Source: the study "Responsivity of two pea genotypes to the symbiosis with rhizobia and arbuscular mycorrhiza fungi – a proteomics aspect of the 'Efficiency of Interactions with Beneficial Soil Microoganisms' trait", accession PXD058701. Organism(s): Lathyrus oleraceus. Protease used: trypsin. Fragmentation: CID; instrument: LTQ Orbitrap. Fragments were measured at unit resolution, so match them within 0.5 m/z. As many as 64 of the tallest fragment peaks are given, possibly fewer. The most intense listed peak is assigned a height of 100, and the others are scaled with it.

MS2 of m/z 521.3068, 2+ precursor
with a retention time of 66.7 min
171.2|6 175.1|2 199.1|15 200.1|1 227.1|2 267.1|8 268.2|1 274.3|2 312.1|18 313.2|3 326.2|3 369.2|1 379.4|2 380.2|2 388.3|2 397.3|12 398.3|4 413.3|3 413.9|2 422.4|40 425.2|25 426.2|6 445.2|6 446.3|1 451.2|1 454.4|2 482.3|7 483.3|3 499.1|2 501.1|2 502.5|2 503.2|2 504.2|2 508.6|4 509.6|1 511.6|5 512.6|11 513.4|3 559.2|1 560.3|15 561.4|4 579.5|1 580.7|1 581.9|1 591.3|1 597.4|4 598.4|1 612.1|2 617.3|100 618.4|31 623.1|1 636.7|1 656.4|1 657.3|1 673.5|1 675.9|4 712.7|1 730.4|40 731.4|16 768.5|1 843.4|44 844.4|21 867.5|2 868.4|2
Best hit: VVILGDGNVR
Confidence in the match: very strong
Also possible: n/a
Theoretical neutral mass: 1040.5978 Da
Mass error: +1.2 ppm
Bonds covered: 6 of 9
Measured neutral mass: 1040.599 Da
Stretches of unproven order: G7-V9
Ion assignments: 171.2 = a2 | 175.1 = y1 | 199.1 = b2 | 312.1 = b3 | 397.3 = a4 | 422.4 = y8++ | 425.2 = b4 | 426.2 = b4 isotope | 445.2 = y4 | 446.3 = y4 isotope | 482.3 = b5 | 483.3 = b5 isotope | 512.6 = p-H2O++ | 560.3 = y5 | 561.4 = y5 isotope | 597.4 = b6 | 598.4 = b6 isotope | 617.3 = y6 | 618.4 = y6 isotope | 730.4 = y7 | 731.4 = y7 isotope | 843.4 = y8 | 844.4 = y8 isotope | 867.5 = b9